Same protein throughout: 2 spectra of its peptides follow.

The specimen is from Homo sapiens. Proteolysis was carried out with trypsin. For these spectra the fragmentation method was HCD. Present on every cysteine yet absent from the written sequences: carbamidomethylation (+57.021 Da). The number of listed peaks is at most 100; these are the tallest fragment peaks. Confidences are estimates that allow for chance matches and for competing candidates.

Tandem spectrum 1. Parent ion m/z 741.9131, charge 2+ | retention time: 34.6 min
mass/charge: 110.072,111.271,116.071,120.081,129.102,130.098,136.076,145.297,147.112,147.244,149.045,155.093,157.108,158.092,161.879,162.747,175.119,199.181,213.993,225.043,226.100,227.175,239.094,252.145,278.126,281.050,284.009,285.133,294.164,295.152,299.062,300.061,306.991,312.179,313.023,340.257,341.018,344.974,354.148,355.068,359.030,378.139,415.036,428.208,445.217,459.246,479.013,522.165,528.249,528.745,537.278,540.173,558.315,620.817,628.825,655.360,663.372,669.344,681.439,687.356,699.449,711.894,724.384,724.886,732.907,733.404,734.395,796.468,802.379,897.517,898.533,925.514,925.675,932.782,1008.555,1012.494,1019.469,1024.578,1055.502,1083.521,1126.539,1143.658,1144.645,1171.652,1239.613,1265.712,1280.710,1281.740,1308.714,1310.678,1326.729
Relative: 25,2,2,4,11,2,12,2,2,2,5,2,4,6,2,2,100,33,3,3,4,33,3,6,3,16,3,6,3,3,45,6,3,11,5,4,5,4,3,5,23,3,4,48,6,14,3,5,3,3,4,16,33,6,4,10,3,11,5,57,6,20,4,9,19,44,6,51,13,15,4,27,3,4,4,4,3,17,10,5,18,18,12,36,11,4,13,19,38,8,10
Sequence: ILLANRN(+0.98)EVFHR - firm, 99%
What each peak is:
110.072 imm H
120.081 imm F
157.108 y1-H2O
158.092 y1-NH3
175.119 y1
199.181 a2
227.175 b2
285.133 int. FH
295.152 y2-NH3
312.179 y2
340.257 b3
459.246 y3
528.249 y8-NH3 2+
558.315 y4
628.825 y10 2+
669.344 y5-H2O
681.439 b6
687.356 y5
732.907 precursor-H2O 2+
733.404 precursor-NH3 2+
796.468 b7
802.379 y6
897.517 a8
925.514 b8
1024.578 b9
1055.502 y8-NH3
1126.539 y9-NH3
1143.658 a10
1171.652 b10
1239.613 y10-NH3
1280.710 a11
1308.714 b11

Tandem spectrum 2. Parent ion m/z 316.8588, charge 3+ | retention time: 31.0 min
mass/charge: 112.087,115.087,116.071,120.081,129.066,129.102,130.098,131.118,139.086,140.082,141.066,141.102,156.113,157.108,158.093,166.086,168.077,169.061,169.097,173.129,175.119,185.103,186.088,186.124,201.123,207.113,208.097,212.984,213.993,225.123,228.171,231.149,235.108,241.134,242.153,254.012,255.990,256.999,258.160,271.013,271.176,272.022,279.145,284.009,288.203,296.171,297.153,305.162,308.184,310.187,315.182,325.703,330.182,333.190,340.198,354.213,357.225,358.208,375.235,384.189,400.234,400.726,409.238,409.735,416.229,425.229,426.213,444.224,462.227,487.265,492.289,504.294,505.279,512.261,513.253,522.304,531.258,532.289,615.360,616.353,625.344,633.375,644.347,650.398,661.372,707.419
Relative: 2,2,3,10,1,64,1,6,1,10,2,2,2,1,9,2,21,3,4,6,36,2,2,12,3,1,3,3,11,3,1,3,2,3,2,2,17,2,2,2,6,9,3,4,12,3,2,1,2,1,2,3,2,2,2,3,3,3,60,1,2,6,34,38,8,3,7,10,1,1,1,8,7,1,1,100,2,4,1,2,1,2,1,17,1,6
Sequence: IQGKFSLR - firm, 99%
What each peak is:
112.087 imm R-NH3
120.081 imm F
157.108 y1-H2O
158.093 y1-NH3
173.129 int. SL-CO
175.119 y1
186.088 int. QG
186.124 int. GK
201.123 int. SL
207.113 int. FS-CO
225.123 b2-NH3
235.108 int. FS
242.153 b2
271.176 a3
288.203 y2
325.703 y5 2+
333.190 int. GKF
354.213 y6 2+
357.225 y3-H2O
358.208 y3-NH3
375.235 y3
409.238 y7-H2O 2+
504.294 y4-H2O
505.279 y4-NH3
522.304 y4
633.375 y5-NH3
650.398 y5
661.372 b6
707.419 y6

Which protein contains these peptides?
Glutaryl-CoA dehydrogenase, mitochondrial (GCDH, Q92947).

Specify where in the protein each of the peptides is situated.
ILLANRNEVFHR (83-94), IQGKFSLR (250-257).

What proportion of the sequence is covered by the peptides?
20 of 438 residues, which is 5%.